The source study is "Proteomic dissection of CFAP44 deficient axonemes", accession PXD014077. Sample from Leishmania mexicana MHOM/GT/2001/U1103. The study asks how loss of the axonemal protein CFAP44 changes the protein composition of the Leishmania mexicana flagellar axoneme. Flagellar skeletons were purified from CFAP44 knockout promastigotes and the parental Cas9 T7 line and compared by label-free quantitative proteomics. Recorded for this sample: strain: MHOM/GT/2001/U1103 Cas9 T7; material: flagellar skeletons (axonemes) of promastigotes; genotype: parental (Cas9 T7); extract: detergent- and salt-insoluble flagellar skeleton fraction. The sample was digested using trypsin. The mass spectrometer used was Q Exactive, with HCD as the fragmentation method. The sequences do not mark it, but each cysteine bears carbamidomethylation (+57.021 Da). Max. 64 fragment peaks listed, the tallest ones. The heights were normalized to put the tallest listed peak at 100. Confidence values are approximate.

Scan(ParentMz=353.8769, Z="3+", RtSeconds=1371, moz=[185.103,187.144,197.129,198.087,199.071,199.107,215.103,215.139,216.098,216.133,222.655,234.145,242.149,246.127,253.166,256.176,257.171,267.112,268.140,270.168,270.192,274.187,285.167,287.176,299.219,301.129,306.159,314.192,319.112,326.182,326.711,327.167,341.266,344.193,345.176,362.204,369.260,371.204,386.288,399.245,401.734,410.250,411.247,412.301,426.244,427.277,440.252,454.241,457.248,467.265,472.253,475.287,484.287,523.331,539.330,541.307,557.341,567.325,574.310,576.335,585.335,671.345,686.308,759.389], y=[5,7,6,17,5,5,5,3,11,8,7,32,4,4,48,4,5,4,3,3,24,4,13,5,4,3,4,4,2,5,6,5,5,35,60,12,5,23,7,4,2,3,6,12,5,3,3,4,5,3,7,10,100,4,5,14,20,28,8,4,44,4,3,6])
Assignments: internal TL-CO 187.144, internal TL-H2O 197.129, internal QS-H2O 198.087, internal VD 215.103, internal TL 215.139, internal QS 216.098, y2-H2O 216.133, y2 234.145, internal LQ 242.149, b2-NH3 253.166, internal RV 256.176, b2 270.192, a3 341.266, y3-H2O 344.193, y3-NH3 345.176, y3 362.204, b3 369.260, internal RVD 371.204, b4-NH3 467.265, internal RVDT 472.253, y4 475.287, b4 484.287, a5 557.341, b5-H2O 567.325, y5 576.335, b5 585.335
Candidate: IRVDTLQSK - 99%
Elemental formula: C45H82N14O15
Calculated mass: 1058.6084 Da
Backbone bonds with an ion: 6 of 8
From protein: BRE1 E3 ubiquitin ligase (LMXM_32_0590, E9B3P0)
Taxon: Leishmania mexicana
Residues whose order the peaks leave open: I1-R2, S8-K9